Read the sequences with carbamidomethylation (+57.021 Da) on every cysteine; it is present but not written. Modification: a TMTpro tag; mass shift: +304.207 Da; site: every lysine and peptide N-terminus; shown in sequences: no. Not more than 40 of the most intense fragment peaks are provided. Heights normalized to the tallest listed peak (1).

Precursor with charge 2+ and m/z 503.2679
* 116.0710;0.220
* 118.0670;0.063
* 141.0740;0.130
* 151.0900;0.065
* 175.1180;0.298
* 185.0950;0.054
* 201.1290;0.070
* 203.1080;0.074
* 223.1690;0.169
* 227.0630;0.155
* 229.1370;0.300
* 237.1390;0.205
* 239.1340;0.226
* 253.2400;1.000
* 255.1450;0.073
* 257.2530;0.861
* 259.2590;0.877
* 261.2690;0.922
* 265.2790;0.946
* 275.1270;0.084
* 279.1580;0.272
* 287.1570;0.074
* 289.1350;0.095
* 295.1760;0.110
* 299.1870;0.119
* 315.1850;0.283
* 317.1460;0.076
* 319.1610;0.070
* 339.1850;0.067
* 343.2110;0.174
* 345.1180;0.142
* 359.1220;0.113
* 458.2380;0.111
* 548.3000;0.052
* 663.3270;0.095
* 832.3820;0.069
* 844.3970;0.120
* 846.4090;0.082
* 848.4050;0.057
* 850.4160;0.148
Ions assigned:
mz,ion
175.1180,y1
255.1450,y2-NH3
343.2110,y3
458.2380,y4
548.3000,b3
663.3270,b4
Peptide call: AGDDAPR - 30%; else anything else - 70%

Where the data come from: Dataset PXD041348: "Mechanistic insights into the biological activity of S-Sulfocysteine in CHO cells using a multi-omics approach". Organism of origin: Cricetulus griseus. Sample conditions: run type: fraction series; strain: CHO-K1 GS; material: cells; extract: tryptic peptides, high pH reversed-phase fraction; fraction: fraction 1. Proteolysis was carried out with trypsin. These spectra were measured on timsTOF Pro.